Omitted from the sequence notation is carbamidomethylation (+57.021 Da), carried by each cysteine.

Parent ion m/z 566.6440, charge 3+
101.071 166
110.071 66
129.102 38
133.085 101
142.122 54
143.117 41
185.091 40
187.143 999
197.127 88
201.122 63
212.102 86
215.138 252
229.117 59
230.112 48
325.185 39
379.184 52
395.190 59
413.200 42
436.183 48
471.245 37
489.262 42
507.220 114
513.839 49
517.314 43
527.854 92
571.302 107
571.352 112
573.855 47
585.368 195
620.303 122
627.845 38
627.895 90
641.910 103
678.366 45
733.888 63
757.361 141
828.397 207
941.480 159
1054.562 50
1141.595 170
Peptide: TIQTISLLAHLACEK [99%]
Modifications: only the fixed ones | Explained intensity: 73% | Bond coverage: 11 of 14 | Source protein: Helicase SRCAP (SRCAP, Q6ZRS2) | Position in protein: 650-664 | Organism: Homo sapiens | Measured neutral mass: 1696.910 Da
Assignments:
101.071 166 immonium Q
110.071 66 immonium H
129.102 38 y1-H2O
133.085 101 ?
142.122 54 ?
143.117 41 ?
185.091 40 ?
187.143 999 a2
197.127 88 b2-H2O
201.122 63 int(IS)
212.102 86 int(QT-H2O)
215.138 252 b2
229.117 59 ?
230.112 48 int(QT)
325.185 39 b3-H2O
379.184 52 y6^2
395.190 59 ?
413.200 42 ?
436.183 48 y3
471.245 37 y8^2
489.262 42 ?
507.220 114 y4
513.839 49 ?
517.314 43 ?
527.854 92 ?
571.302 107 y10^2
571.352 112 ?
573.855 47 ?
585.368 195 ?
620.303 122 y5
627.845 38 y11^2
627.895 90 ?
641.910 103 ?
678.366 45 y12^2
733.888 63 y13-NH3^2
757.361 141 y6
828.397 207 y7
941.480 159 y8
1054.562 50 y9
1141.595 170 y10

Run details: Taxonomy: Homo sapiens. Experimental condition: strain: HEK293; material: cells; method: SILAC labelling; fraction: 05. Proteins were digested with trypsin. For these spectra the fragmentation method was HCD.